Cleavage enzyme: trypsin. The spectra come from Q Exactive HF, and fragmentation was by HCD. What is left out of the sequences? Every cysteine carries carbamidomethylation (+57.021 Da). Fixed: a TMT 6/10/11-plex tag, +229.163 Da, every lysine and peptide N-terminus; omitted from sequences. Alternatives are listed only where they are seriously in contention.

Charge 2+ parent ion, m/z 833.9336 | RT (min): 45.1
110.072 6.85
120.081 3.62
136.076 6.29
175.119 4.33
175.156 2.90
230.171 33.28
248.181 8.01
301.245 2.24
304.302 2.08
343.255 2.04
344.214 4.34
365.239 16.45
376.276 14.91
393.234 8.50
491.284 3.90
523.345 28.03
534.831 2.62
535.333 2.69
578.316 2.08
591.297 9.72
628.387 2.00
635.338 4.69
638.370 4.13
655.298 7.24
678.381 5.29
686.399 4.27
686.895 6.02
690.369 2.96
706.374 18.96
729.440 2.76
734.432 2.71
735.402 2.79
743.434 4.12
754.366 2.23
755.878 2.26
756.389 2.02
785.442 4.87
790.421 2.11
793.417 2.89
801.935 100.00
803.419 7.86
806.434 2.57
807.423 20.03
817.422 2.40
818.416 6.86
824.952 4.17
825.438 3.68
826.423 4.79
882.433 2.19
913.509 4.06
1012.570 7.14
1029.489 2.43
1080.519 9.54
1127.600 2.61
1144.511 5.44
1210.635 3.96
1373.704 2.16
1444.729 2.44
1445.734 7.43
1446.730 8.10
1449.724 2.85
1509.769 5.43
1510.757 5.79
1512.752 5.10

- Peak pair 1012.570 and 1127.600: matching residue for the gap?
  The residue matching the gap of 115.030 is aspartate (D), residue mass 115.027.

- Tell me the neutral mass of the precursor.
  Taking the proton mass 1.00728 off the m/z and then multiplying by 2 gives 1665.853 Da.

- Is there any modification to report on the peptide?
  Yes, it is modified: oxidation on M2.

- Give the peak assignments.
  y(1)	376.276
y(2)	523.345
y(3)	638.370
y(4)	785.442
y(6)	1012.570
y(7)	1127.600
b(1)	393.234
b(3)	655.298
b(4)	754.366
b(5)	882.433
b(6)	1029.489
b(7)	1144.511
y(8)-CH4SO	1210.635
b(3)-CH4SO	591.297
b(4)-CH4SO	690.369
b(7)-CH4SO	1080.519
a(1)	365.239
parent-CH4SO++	801.935
immonium F	120.081
immonium Y	136.076
cleaved tag	230.171

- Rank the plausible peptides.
  YM[Oxidation]DVQFDFK, 0.99

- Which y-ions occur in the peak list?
  y1, y2, y3, y4, y6 and y7.

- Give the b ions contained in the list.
  b1, b3, b4, b5, b6 and b7.

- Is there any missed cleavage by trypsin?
  None were missed.